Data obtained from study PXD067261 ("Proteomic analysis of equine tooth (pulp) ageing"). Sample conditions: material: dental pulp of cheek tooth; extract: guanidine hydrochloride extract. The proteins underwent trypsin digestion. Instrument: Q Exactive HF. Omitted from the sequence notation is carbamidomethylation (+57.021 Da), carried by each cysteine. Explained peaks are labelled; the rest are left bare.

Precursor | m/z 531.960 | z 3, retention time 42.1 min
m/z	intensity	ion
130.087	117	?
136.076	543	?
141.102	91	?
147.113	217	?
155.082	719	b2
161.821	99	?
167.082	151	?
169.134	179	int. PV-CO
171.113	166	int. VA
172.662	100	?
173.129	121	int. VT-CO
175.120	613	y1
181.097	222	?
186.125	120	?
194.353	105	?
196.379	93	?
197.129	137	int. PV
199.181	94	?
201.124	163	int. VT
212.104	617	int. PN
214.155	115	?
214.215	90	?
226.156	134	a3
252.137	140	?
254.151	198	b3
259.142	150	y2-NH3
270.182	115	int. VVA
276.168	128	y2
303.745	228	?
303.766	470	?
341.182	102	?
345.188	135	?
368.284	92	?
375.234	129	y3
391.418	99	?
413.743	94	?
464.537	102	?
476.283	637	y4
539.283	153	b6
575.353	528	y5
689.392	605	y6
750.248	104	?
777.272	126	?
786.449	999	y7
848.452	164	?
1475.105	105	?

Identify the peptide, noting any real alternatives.
GPVVADPTAPNVTVTR (confidence 0.99)

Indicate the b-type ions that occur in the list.
b2, b3 and b6.

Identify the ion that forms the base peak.
m/z: 786.449 | Ion: y7 | Description: the last 7 residues (PNVTVTR), charge 1+

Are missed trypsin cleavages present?
It has none.

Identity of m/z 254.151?
m/z 254.151 = b3; the first 3 residues (GPV), charge 1+.